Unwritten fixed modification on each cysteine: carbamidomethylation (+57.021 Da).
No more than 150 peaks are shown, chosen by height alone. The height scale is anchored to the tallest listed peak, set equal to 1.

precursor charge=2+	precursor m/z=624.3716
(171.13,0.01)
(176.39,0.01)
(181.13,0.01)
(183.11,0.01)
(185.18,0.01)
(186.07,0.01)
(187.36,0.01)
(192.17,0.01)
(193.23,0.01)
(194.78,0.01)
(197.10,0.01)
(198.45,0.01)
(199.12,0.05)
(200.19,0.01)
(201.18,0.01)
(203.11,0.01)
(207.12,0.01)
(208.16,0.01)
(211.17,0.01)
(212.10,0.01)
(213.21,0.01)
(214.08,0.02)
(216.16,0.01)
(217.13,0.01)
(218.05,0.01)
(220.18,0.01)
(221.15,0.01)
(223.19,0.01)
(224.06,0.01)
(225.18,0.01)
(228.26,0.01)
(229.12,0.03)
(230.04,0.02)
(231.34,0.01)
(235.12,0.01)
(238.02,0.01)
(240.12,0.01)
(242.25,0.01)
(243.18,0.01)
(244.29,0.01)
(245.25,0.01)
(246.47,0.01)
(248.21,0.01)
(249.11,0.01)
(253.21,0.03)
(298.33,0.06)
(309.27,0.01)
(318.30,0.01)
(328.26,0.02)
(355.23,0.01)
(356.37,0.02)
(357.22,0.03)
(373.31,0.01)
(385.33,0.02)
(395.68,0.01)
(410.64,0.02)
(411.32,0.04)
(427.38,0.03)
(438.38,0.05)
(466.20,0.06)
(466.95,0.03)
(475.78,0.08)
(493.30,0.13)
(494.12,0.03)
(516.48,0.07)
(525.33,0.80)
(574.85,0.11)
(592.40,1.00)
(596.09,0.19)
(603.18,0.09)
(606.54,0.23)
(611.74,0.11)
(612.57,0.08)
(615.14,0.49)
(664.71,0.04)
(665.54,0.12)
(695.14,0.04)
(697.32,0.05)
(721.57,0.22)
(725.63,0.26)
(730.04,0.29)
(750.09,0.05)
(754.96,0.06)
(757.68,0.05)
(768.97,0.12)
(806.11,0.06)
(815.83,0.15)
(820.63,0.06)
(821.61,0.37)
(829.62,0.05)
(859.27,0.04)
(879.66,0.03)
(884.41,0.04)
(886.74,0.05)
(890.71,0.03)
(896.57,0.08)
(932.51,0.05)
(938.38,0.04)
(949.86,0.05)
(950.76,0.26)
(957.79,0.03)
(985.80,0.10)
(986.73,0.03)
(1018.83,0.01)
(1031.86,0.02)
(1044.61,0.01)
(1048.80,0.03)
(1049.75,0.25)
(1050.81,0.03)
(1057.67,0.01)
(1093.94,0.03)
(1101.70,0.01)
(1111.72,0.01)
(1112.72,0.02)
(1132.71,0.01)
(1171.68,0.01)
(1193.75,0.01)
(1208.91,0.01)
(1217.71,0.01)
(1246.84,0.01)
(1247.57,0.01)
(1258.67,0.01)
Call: VVVEGVNIM[Oxidation]K[Label:13C(6)15N(2)]K[Label:13C(6)15N(2)]
Conf.: confident, 99%
Calculated monoisotopic mass: 1246.7290 Da
Precursor error: -0.3 ppm
Bonds covered: 6 of 10
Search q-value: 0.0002
Organism: Staphylococcus aureus
Precursor neutral mass: 1246.729 Da
Residues the ladder does not order: G5-V6, N7-I8, M9-K11
Ions assigned:
199.12 b2
298.33 b3
411.32 y7²⁺
427.38 b4
438.38 y3
475.78 y8²⁺
525.33 y9²⁺
574.85 y10²⁺
615.14 parent-H2O²⁺
665.54 y5
821.61 y7
950.76 y8
1049.75 y9
1050.81 y9 isotope

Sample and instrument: The sample is from Staphylococcus aureus subsp. aureus str. Newman. Recorded for this sample: strain: Newman; material: cells; medium: chemically defined medium without methionine; treatment: methionine addition after methionine deprivation; dose: 10 mM methionine. The sample was digested using trypsin. MS2 resolution: low (0.5 m/z tolerance).